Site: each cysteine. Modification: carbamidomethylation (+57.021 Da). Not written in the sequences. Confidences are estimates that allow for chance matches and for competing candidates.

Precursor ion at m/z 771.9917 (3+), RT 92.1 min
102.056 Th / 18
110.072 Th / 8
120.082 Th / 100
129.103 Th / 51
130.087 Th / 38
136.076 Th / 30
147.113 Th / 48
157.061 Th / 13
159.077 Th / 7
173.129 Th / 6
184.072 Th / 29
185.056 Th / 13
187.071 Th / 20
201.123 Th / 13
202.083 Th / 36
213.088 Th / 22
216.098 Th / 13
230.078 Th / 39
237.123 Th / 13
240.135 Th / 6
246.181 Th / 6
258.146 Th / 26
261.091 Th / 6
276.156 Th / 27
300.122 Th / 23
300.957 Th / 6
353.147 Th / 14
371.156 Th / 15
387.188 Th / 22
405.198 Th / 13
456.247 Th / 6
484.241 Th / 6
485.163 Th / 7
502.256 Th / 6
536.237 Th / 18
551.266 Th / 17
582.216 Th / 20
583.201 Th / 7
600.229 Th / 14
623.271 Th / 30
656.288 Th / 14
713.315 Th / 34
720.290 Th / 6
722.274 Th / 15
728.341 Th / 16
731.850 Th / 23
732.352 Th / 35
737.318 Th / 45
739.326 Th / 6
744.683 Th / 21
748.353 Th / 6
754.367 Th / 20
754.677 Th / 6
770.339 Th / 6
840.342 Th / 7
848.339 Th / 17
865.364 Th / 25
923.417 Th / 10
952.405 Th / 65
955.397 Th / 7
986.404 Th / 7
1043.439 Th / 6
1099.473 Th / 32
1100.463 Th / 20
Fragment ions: 147.113 is y1+ +K; 276.156 is y2+ +E; 405.198 is y3+ +E; 536.237 is y4+ +M; 623.271 is y5+ +S; 737.318 is y6+ +N; 865.364 is y7+ +Q; 952.405 is y8+ +S; 1099.473 is y9+ +F; 1100.463 is y21++; 230.078 is b2+ +ND; 600.229 is b6+; 713.315 is b7+ +L; 770.339 is b8+ +G; 129.103 is y1-H2O+; 130.087 is y1-NH3+; 258.146 is y2-H2O+; 387.188 is y3-H2O+; 720.290 is y6-NH3+; 848.339 is y7-NH3+; 582.216 is b6-H2O+; 583.201 is b6-NH3+; 202.083 is a2+; 159.077 is internal SA; 187.071 is internal GE; 213.088 is internal DP; 216.098 is internal SQ; 261.091 is internal ME; 300.122 is internal PDS; 371.156 is internal PDSA; 484.241 is internal PDSAL; 102.056 is imm E; 120.082 is imm F
Likeliest peptide: NDPDSALGN(deam)GSGEFSQNSMEEK
Confidence: 95%
Could also be: none
Chemical formula: C92H140N26O42S
Error: +8.4 ppm
Matched intensity: 69%
Protein match: Cordon-bleu protein-like 1 (COBLL1, Q53SF7)
Position in protein: 457-478
Precursor neutral mass: 2312.953 Da
Residues whose order the peaks leave open: P3-A6, N9-E13

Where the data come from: The material is from Homo sapiens. The sample: method: Q Exactive, LC-MS/MS. Digestion protease: trypsin. The data were collected using HCD fragmentation.